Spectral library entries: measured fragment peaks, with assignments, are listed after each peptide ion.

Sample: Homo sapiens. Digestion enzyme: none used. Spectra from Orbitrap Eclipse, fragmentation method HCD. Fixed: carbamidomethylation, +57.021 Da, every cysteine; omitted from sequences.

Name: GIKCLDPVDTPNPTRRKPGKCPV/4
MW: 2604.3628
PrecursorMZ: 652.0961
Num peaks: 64
129.100 77
133.041 6 C(cam) immonium
143.116 34 a2
169.132 20
171.111 5 b2
181.556 7
197.125 5
215.137 42 y2
246.125 30 CL-CO internal
272.666 7
274.120 13 CL internal
312.153 14 DPV internal
344.177 7 b6++
375.170 8 y3
389.147 20 CLD internal
392.704 10 b7++
459.236 20 b4
503.280 8
517.242 29 KCLD internal
536.630 37 y14+++
572.317 11 b5
605.321 6
609.573 19 y21++++
609.824 21 y21++++ isotope
610.073 22 y21++++ 2nd isotope
617.358 6
634.340 5
640.346 45 y17+++
647.843 6 precursor-NH3++++
648.362 7 y11++
657.337 5 y6
669.343 10 b6-H2O
678.686 10 y18+++
687.349 47 b6
696.880 5 y12-NH3++
697.377 9 y12-NH3++ isotope
745.409 7 y13-NH3++
745.907 9 y13-NH3++ isotope
753.917 36 y13++
764.396 6
767.407 6
769.725 11 y20+++
773.424 6
782.427 17
784.411 6 b7
795.927 12 y14-NH3++
804.438 70 y14++
807.435 10
812.421 19 y21+++
812.767 15
813.086 12
828.391 11
839.959 5
852.949 12 y15-H2O++
853.445 24 y15-NH3++
861.954 100 y15++
902.986 7 y16-NH3++
911.487 28 y16++
951.010 7 y17-H2O++
951.505 11 y17-NH3++
960.015 83 y17++
998.493 13 b9
1017.523 24 y18++
1074.561 7
Estimated confidence: 0.99

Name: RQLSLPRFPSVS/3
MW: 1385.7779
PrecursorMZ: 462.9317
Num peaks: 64
120.078 4 F immonium
129.100 2
157.102 4
181.552 2
200.137 5
205.115 4 y2
234.134 2
237.131 5
240.145 2
254.160 3 PR internal
260.193 2
285.164 3 b2
384.199 3
398.248 3 b3
417.747 3 b7-NH3++
426.263 20 b7++
456.930 3 precursor-H2O+++
457.275 4
467.271 8 b4-H2O
468.269 3
485.281 14 b4
485.799 6
486.294 8
499.798 9 b8++
529.799 3
548.325 4 b9++
557.336 2
567.304 4
568.320 2
568.835 2
569.328 7
569.839 7
570.359 9
574.322 2
574.821 2
576.834 5
577.842 45
582.836 48 b10-H2O++
584.329 6
585.320 6
591.358 3
591.841 93 b10++
593.323 3
598.367 13 b5
612.373 7
618.373 4
618.869 7
626.369 6
626.879 4
627.376 100
632.367 2 b11-H2O++
632.873 3 b11-H2O++ isotope
640.869 2
641.374 42 b11++
656.385 3
695.426 2 b6
712.452 2
789.428 11 y7
809.504 2
834.492 6 b7-NH3
953.567 5
954.588 2
981.564 6 b8-NH3
1097.639 3
Estimated confidence: 0.99

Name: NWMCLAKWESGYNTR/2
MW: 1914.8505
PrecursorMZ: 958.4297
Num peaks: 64
120.079 10
129.101 17
130.064 15
136.074 11 Y immonium
142.061 6
157.107 9 y1-H2O
159.090 27 W immonium
169.076 6
175.117 12 y1
181.556 21
200.138 7 AK internal
237.132 8
242.148 7
246.127 10
256.103 9
273.134 71 a2
274.128 19
283.117 10 b2-H2O
284.102 12 b2-NH3
292.078 21 MC internal
301.129 68 b2
345.158 13 CLA internal
373.185 10 y3-NH3
390.211 7 y3
405.164 11 MCL internal
432.170 36 b3
501.195 8
592.200 12 b4
599.311 6
610.295 14 y5
697.328 41 y6
742.858 6 y12++
743.336 8
808.364 16 y13++
808.872 19 y13++ isotope
809.348 9 y7-NH3
826.371 44 y7
834.507 6
856.504 7
870.489 7
901.428 10 y14++
901.869 8
906.455 8
906.922 7
915.015 6
940.545 10
941.518 20
949.057 7
949.499 29
949.976 44
950.945 14
953.578 7
1012.445 100 y8
1090.597 6
1140.542 65 y9
1194.524 6
1211.575 67 y10
1324.653 37 y11
1325.673 23
1326.637 6
1467.679 7 y12-NH3
1484.686 50 y12
1615.748 20 y13
1616.728 21
Estimated confidence: 0.99